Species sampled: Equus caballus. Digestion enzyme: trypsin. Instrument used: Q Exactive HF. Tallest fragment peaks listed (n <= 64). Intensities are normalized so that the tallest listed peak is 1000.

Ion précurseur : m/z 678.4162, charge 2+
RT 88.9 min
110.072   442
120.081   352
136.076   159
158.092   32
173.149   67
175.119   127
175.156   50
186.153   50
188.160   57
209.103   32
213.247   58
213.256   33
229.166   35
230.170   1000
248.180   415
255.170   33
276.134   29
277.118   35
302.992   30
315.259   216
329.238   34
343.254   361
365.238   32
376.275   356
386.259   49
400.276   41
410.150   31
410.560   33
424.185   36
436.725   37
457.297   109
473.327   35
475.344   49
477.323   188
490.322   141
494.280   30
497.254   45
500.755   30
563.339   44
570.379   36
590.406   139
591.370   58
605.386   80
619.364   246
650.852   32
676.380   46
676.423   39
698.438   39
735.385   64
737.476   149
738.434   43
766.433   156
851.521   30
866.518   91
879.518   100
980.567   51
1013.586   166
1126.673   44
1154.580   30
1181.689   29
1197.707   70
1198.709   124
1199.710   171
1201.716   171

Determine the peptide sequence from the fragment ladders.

The precursor ion (m/z 678.4162, charge 2+) has a neutral mass of 1354.818 Da.

y ladder, starting at 19.018 for water plus a proton, read from the C-terminus:
y1 376.275: +357.257 = K(+229.16)
y2 477.323: +101.048 = T
y3 590.406: +113.083 = L/I
y4 737.476: +147.070 = F
y5 866.518: +129.042 = E
y6 1013.586: +147.068 = F
Step from the final y ion to the whole peptide (MH+): 342.24 = L/I with the terminal +229.16

b-ion series, N-terminus onward, starting at 1.007 (a proton):
b1 343.254: +342.247 = L/I with the terminal +229.16
b2 490.322: +147.068 = F
b3 619.364: +129.042 = E
b4 766.433: +147.069 = F
b5 879.518: +113.085 = L/I
b6 980.567: +101.049 = T
The gap from the last b ion to the whole peptide (MH+, less water) is 357.25, which corresponds to K(+229.16)

This spectrum was matched to (+229.16)-LFEFLTK(+229.16), which has a computed mass of 1354.827 Da. Telling L from I takes more than these masses.

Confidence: secure
Annotation:
230.170: whole tag
343.254: b1
376.275: y1
120.081: imm F
619.364: b3
315.259: a1
477.323: y2
1013.586: y6
766.433: b4
737.476: y4
490.322: b2
590.406: y3
879.518: b5
866.518: y5
591.370: a3
980.567: b6
738.434: a4
424.185: internal FEF
851.521: a5